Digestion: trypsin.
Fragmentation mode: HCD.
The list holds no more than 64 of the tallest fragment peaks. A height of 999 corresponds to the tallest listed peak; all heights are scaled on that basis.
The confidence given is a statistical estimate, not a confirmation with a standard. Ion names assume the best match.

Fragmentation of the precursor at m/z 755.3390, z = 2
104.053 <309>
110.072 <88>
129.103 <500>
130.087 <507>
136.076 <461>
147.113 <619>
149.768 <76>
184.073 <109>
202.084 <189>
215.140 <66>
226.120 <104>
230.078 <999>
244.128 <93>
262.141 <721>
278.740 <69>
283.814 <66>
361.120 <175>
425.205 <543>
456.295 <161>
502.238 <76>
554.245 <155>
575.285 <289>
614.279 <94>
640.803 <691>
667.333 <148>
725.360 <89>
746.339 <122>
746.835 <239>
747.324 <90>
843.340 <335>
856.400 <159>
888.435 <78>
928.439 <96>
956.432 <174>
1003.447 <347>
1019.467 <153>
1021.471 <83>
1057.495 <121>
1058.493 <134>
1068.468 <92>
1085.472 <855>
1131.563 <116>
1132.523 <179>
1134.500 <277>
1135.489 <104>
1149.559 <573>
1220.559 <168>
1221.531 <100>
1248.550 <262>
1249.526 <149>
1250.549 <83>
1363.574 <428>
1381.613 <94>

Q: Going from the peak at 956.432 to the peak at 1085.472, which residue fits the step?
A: For a gap of 129.040, the match is glutamate (E), with residue mass 129.043.

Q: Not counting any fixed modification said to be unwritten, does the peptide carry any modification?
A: No, none.

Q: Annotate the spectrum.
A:
147.113	y(1)
262.141	y(2)
425.205	y(3)
554.245	y(4)
667.333	y(5)
1149.559	y(9)
575.285	y(9)²⁺
640.803	y(10)²⁺
230.078	b(2)
361.120	b(3)
843.340	b(7)
956.432	b(8)
1085.472	b(9)
1363.574	b(11)
129.103	y(1)-H2O
130.087	y(1)-NH3
244.128	y(2)-H2O
1132.523	y(9)-NH3
202.084	a(2)
928.439	a(8)
746.339	precursor-H2O²⁺
725.360	PNRDIE internal
104.053	imm. M
136.076	imm. Y

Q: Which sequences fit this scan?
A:
1. NDMPNRDIEYDK, probability 0.99

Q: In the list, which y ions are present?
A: y1, y2, y3, y4, y5, y9 and y10.

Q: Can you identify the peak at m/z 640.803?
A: The peak at m/z 640.803 is the ion y(10)²⁺, which here means the last 10 residues (MPNRDIEYDK), charge 2+.

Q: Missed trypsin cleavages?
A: 1 altogether: after R6.

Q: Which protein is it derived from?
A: Small ribosomal subunit protein mS43 (MRP1, P10662), residues 184 to 195.